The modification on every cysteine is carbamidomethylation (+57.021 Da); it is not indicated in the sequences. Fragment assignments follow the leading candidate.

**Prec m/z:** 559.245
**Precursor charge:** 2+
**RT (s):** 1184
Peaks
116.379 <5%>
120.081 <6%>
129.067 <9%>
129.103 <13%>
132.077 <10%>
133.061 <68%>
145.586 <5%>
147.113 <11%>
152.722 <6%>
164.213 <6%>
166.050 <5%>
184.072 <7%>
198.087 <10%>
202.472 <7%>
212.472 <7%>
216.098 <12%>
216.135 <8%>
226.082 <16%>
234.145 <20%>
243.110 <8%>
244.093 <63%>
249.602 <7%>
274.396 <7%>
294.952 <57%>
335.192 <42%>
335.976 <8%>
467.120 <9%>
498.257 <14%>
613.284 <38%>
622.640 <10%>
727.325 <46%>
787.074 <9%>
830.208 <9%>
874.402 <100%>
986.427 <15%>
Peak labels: 147.11 y1, 234.15 y2, 335.19 y3, 498.26 y4, 613.28 y5, 727.33 y6, 874.40 y7, 244.09 b2, 129.10 y1-H2O, 216.14 y2-H2O, 226.08 b2-H2O, 216.10 a2, 120.08 F immonium
Match: N[Deamidated]QFNDYTSK (prob. 80%); or NQ[Deamidated]FNDYTSK (prob. 20%)
Source protein: Cholinesterase (BCHE, P06276)
Taxon: Homo sapiens

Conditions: This one is from Homo sapiens. The peptides come from proteins digested with trypsin. Fragmentation method: HCD.